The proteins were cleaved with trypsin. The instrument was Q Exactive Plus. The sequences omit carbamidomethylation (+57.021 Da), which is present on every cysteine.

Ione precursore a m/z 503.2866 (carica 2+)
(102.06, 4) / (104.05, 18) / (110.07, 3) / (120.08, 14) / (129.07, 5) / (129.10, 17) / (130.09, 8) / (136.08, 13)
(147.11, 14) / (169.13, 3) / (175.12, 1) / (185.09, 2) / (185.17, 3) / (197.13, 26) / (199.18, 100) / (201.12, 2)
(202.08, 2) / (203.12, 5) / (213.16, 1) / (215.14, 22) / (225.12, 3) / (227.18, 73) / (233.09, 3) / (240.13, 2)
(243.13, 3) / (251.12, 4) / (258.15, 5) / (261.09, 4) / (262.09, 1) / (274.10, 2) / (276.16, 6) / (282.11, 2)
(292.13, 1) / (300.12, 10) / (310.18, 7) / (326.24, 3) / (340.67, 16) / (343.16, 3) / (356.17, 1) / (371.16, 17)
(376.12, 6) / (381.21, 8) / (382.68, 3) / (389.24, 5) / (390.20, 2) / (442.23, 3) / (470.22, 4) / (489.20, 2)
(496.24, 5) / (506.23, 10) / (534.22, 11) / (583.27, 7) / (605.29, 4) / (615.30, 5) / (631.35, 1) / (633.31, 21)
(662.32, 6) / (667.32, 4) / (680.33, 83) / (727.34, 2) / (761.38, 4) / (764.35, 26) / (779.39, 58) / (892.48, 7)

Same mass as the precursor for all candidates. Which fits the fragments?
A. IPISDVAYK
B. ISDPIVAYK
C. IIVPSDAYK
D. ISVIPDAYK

Chosen: C (IIVPSDAYK).

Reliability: confident
Identified fragments: 129.10: y1-H2O, 130.09: y1-NH3, 136.08: immonium Y, 147.11: y1, 169.13: int(VP-CO), 185.09: int(PS), 185.17: int(IV-CO), 197.13: int(VP), 199.18: a2, 213.16: int(IV), 227.18: b2, 274.10: int(SDA), 282.11: int(PSD-H2O), 300.12: int(PSD), 310.18: y2, 326.24: b3, 340.67: y6++, 371.16: int(PSDA), 381.21: y3, 390.20: y7++, 496.24: y4, 534.22: int(PSDAY), 583.27: y5, 662.32: y6-H2O, 680.33: y6, 761.38: y7-H2O, 779.39: y7, 892.48: y8